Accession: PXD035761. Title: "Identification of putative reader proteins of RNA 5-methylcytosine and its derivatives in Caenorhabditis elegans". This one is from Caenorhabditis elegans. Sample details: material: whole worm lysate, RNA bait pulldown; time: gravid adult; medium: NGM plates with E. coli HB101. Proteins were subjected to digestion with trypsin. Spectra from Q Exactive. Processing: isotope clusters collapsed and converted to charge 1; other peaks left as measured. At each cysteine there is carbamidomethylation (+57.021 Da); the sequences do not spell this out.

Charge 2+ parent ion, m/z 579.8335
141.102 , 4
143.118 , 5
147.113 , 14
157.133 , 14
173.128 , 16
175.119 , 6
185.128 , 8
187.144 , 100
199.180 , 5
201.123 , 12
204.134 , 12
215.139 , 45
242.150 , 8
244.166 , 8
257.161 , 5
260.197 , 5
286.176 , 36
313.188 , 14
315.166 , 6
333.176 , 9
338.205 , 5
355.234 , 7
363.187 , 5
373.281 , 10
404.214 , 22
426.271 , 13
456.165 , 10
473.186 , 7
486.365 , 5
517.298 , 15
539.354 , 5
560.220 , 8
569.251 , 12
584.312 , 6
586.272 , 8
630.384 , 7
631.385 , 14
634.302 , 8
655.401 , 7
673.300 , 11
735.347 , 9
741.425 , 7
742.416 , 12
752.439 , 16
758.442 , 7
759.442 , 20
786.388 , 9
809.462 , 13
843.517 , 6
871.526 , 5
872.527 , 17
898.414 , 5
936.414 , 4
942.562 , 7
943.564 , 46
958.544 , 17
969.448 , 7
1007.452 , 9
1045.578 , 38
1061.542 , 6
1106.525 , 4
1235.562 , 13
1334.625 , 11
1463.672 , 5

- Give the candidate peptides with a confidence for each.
  ISDDELILIK, 99%

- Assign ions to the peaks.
  m/z 147.113: y1
m/z 173.128: a2
m/z 201.123: b2
m/z 260.197: y2
m/z 373.281: y3
m/z 486.365: y4
m/z 560.220: b5
m/z 673.300: b6
m/z 786.388: b7
m/z 843.517: y7
m/z 958.544: y8
m/z 1045.578: y9

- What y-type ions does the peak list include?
  y1, y2, y3, y4, y7, y8 and y9.

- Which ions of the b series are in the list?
  b2, b5, b6 and b7.

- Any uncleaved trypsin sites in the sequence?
  None.